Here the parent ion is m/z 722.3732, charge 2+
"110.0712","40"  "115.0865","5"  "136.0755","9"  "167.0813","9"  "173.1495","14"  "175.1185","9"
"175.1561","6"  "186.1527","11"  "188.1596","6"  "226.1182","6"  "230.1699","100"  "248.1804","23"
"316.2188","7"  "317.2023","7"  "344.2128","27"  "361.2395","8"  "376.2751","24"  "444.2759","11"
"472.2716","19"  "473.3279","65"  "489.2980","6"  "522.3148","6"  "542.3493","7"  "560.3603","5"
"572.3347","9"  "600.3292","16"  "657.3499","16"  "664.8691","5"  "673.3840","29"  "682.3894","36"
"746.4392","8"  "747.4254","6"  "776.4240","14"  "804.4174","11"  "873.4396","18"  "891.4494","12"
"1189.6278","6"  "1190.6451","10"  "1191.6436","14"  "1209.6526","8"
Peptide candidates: {"[TMT6plex]-NQQGFS[Phospho]PK[TMT6plex]": "99%"}
Theoretical neutral mass: 1442.7325 Da; Error: -0.4 ppm; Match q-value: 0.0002; Protein: Kinesin-like protein KIF15 (KIF15, Q9NS87); Precursor neutral mass: 1442.732 Da; Order not shown by the fragments: none
Peaks accounted for: 230.1699: tag ion, 473.3279: y2, 673.3840: precursor-H3PO4 2+, 344.2128: b1, 376.2751: y1, 472.2716: b2, 873.4396: b6-H3PO4, 657.3499: b4, 600.3292: b3, 776.4240: a5, 804.4174: b5, 444.2759: a2, 572.3347: a3, 746.4392: y5-H3PO4, 316.2188: a1, 542.3493: y3-H3PO4

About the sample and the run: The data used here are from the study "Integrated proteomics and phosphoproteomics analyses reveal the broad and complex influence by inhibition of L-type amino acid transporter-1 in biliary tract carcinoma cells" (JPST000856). Sample from Homo sapiens. Sample details: strain: HuCCT1; material: biliary tract cancer cells; extract: IMAC phosphopeptide enrichment. Cleaved with trypsin. Mass spectrometer: Q Exactive.